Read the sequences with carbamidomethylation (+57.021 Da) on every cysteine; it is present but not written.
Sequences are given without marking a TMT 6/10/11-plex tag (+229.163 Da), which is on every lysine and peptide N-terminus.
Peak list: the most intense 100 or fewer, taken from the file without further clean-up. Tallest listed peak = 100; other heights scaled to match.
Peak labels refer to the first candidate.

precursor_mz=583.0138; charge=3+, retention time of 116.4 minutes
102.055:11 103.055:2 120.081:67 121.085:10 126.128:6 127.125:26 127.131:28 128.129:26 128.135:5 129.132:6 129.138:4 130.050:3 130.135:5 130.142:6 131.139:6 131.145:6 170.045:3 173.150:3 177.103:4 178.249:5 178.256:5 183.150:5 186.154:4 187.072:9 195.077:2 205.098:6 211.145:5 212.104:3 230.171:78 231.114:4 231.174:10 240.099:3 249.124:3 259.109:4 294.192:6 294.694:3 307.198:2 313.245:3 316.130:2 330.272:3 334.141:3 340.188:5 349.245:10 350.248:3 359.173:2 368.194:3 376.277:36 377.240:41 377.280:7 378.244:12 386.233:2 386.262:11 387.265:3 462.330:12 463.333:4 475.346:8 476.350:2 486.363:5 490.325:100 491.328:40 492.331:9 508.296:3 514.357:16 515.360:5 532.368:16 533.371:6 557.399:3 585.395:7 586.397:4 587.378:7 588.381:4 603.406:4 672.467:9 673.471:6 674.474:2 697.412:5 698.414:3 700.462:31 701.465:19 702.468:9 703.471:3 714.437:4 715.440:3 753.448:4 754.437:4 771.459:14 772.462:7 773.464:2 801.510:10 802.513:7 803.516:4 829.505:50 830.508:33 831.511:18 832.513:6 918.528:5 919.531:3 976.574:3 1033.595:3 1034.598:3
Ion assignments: y(1) +K (376.277); y(2) +V (475.346); y(3) +G (532.368); y(4) +A (603.406); y(5) +E[-18.0106] (714.437); y(6) +G (771.459); y(6)++ (386.233); y(7) +F (918.528); b(1) +F (377.240); b(2) +L (490.325); b(3) +P (587.378); b(4) +L (700.462); b(5) +E (829.505); b(6) +F (976.574); b(7) +G (1033.595); y(3)-H2O (514.357); y(4)-H2O (585.395); y(5)-NH3 (697.412); y(6)-H2O (753.448); y(6)-NH3 (754.437); a(1) (349.245); a(2) (462.330); a(4) (672.467); a(5) (801.510); int(FG-CO) (177.103); int(LP-CO) (183.150); int(FG) (205.098); int(LP) (211.145); int(GE[-18.0106]A) (240.099); int(FGE[-18.0106]) (316.130); int(EFG) (334.141); int(PLE) (340.188); imm(E) (102.055); imm(F) (120.081); intact tag (230.171); reporter ion (126.128); reporter ion (127.125); reporter ion (127.131); reporter ion (128.129); reporter ion (128.135); reporter ion (129.132); reporter ion (129.138); reporter ion (130.135); reporter ion (130.142); reporter ion (131.139); reporter ion (131.145); imm(F) 13C (121.085); intact tag 13C (231.174); a(1) 13C (350.248); y(1) 13C (377.280); b(1) 13C (378.244); a(2) 13C (463.333); y(2) 13C (476.350); b(2) 13C (491.328); b(2) 13C2 (492.331); y(3)-H2O 13C (515.360); y(3) 13C (533.371); y(4)-H2O 13C (586.397); b(3) 13C (588.381); a(4) 13C (673.471); a(4) 13C2 (674.474); y(5)-NH3 13C (698.414); b(4) 13C (701.465); b(4) 13C2 (702.468); b(4) 13C3 (703.471); y(5) 13C (715.440); y(6) 13C (772.462); y(6) 13C2 (773.464); a(5) 13C (802.513); a(5) 13C2 (803.516); b(5) 13C (830.508); b(5) 13C2 (831.511); b(5) 13C3 (832.513); y(7) 13C (919.531); b(7) 13C (1034.598)
Best candidate: FLPLEFGE[-18.0106]AGVK (fairly high)
Modifications: dehydration on E8
Molecular formula: C79[13C]8H133N15[15N]2O20
Theoretical neutral mass: 1746.0122 Da
Mass error: +4.2 ppm
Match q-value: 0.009
Organism: Desulfitobacterium hafniense
Neutral mass: 1746.020 Da
Residues the ladder does not order: none

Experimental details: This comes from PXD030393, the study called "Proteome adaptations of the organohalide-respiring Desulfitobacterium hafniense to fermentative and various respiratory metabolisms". The specimen is from Desulfitobacterium hafniense DCB-2. Sample conditions: strain: DCB-2; material: cells; extract: OFF-Gel peptide fraction; fraction: 02. Proteolysis was carried out with trypsin. Setup: Orbitrap Fusion Lumos, HCD.